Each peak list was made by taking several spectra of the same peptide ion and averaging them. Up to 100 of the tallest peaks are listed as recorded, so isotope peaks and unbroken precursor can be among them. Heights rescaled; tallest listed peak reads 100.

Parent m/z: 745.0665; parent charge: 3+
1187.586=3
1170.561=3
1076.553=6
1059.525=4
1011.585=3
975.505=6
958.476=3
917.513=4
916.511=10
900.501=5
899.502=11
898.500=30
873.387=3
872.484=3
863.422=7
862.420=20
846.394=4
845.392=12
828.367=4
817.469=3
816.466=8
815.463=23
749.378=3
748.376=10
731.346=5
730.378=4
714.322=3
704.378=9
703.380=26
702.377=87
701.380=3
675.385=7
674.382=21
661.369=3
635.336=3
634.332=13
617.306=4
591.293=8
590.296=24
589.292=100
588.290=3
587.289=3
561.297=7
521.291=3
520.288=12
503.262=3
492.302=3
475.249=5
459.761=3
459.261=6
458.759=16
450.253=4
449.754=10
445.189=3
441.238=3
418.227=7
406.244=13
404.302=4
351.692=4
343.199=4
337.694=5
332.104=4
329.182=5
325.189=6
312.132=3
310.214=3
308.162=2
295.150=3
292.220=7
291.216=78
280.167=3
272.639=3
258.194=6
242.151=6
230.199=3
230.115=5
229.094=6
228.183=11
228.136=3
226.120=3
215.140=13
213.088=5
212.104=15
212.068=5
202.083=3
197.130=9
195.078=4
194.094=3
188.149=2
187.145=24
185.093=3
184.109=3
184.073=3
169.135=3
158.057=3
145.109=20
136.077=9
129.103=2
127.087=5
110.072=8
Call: (itraq4)-LC(cam)GNIITIQTINNNNDK(itraq4)
Probability: 99%
Mods: an iTRAQ 4-plex tag on the N-terminus, carbamidomethylation on C2 and an iTRAQ 4-plex tag on K17 | Elemental formula: C88[13C]6H161N27[15N]2O31S | Calculated mass: 2232.1776 Da | Bond coverage: 15 of 16
Labelled peaks: 291.216 y1, 406.244 y2, 520.288 y3, 634.332 y4, 748.376 y5, 862.420 y6, 975.505 y7, 1076.553 y8, 258.194 b1, 418.227 b2, 475.249 b3, 589.292 b4, 702.377 b5, 815.463 b6, 916.511 b7, 503.262 y3-17, 617.306 y4-17, 731.346 y5-17, 845.392 y6-17, 958.476 y7-17, 1059.525 y8-17, 1187.586 y9-17, 898.500 b7-18, 1011.585 b8-18, 230.199 a1, 561.297 a4, 674.382 a5, 187.145 int IT-28, 197.130 int IT-18, 212.104 int QT-18, 215.140 int IT, 228.136 int NI, 229.094 int NN, 230.115 int QT, 242.151 int IQ, 325.189 int TIQ-18, 329.182 int TIN, 332.104 int C(cam)GN, 343.199 int TIQ, 445.189 int C(cam)GNI, 145.109 whole tag, 188.149 int IT-28 13C, 292.220 y1 13C, 521.291 y3 13C, 590.296 b4 13C, 591.293 b4 13C2, 635.336 y4 13C, 675.385 a5 13C, 703.380 b5 13C, 704.378 b5 13C2, 749.378 y5 13C, 816.466 b6 13C, 817.469 b6 13C2, 846.394 y6-17 13C, 863.422 y6 13C, 899.502 b7-18 13C, 900.501 b7-18 13C2, 917.513 b7 13C

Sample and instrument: In terms of species, the sample is from Plasmodium falciparum. Acquired with HCD fragmentation.